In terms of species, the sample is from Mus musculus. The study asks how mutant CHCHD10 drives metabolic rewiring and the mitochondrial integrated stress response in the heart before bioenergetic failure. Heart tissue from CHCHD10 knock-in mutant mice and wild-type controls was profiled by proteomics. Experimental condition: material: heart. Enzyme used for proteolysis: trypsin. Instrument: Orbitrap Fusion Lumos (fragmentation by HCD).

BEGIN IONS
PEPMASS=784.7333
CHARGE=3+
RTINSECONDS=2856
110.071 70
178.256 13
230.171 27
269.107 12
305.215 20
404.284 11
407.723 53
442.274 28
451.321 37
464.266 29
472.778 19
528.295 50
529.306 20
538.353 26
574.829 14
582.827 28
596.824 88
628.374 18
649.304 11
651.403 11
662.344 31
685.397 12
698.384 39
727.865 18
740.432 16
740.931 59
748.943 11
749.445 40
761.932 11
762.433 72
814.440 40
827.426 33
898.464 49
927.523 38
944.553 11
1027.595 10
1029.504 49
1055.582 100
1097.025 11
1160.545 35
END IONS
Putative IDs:
- (tmtpro)-HSVGELQHMMAEC(cam)SK(tmtpro) - 99%
Modifications: a TMTpro tag on the N-terminus, carbamidomethylation on C13 and a TMTpro tag on K15 | Monoisotopic mass: 2351.1681 Da | Precursor error: +4.2 ppm | Bond coverage: 14 of 14 | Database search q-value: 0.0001 | Protein match: Carnitine O-palmitoyltransferase 2, mitochondrial (Cpt2, P52825) | Position in protein: 523-537 | Observed mass: 2351.178 Da | Order not fixed by the main ion series: none
Peaks accounted for:
* 451.321 = y1 +K(tmtpro)
* 538.353 = y2 +S
* 698.384 = y3 +C(cam)
* 827.426 = y4 +E
* 898.464 = y5 +A
* 1029.504 = y6 +M
* 1160.545 = y7 +M
* 649.304 = y8^2 +H
* 442.274 = b1 +(tmtpro)-H
* 529.306 = b2 +S
* 628.374 = b3 +V
* 685.397 = b4 +G
* 814.440 = b5 +E
* 407.723 = b5^2
* 927.523 = b6 +L
* 464.266 = b6^2
* 1055.582 = b7 +Q
* 528.295 = b7^2
* 596.824 = b8^2 +H
* 662.344 = b9^2 +M
* 727.865 = b10^2 +M
* 269.107 = int HM
* 110.071 = imm H
* 305.215 = tag ion